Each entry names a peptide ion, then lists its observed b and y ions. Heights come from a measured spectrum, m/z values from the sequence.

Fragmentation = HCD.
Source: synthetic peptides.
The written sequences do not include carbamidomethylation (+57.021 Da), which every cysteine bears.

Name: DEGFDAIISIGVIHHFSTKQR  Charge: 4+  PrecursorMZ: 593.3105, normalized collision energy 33
175.12 13 y(1)+
245.08 35 b(2)+
302.10 14 b(3)+
437.24 4 y(11)+++
452.24 6 y(7)++
520.77 23 y(8)++
619.35 11 y(5)+
626.85 6 y(10)++
635.23 14 b(6)+
655.36 64 y(11)++
711.90 23 y(12)++
748.31 10 b(7)+
755.42 100 y(13)++
766.42 13 y(6)+
811.96 75 y(14)++
868.50 13 y(15)++
903.48 22 y(7)+
904.02 10 y(16)++
961.53 11 y(17)++
1040.54 14 y(8)+

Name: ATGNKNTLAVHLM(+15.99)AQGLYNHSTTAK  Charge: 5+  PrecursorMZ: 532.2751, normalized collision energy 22
147.11 2 y(1)+
173.09 17 b(2)+
236.63 1 b(5)++
293.65 1 b(6)++
344.17 9 b(7)++
379.69 2 y(7)++
400.72 4 b(8)++
456.57 1 b(13)+++
461.22 3 y(8)++
472.25 1 b(5)+
507.28 2 y(5)+
546.28 9 y(10)++
563.28 7 y(15)+++
586.29 4 b(6)+
596.30 9 y(16)+++
610.31 2 y(11)++
619.98 100 y(17)+++
644.34 2 y(6)+
645.83 5 y(12)++
657.68 25 y(18)+++
687.34 17 b(7)+
691.36 6 y(19)+++
719.34 2 y(13)++
719.88 3 b(14)++
729.37 5 y(20)+++
775.89 3 y(14)++

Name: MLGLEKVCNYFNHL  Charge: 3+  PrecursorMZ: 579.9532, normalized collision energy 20
132.10 1 y(1)+
245.13 21 b(2)+
269.16 1 y(2)+
302.15 3 b(3)+
347.17 1 y(5)++
383.20 1 y(3)+
386.23 1 b(7)++
404.19 1 y(6)++
415.24 1 b(4)+
466.24 1 b(8)++
484.21 1 y(7)++
523.26 1 b(9)++
530.27 2 y(4)+
544.28 1 b(5)+
597.79 2 y(9)++
604.79 1 b(10)++
662.31 8 y(10)++
672.37 1 b(6)+
693.34 1 y(5)+
718.85 4 y(11)++
747.36 100 y(12)++
771.44 1 b(7)+
803.91 18 y(13)++
807.38 1 y(6)+
931.47 1 b(8)+
967.41 1 y(7)+
1045.52 1 b(9)+
1066.48 1 y(8)+
1194.57 1 y(9)+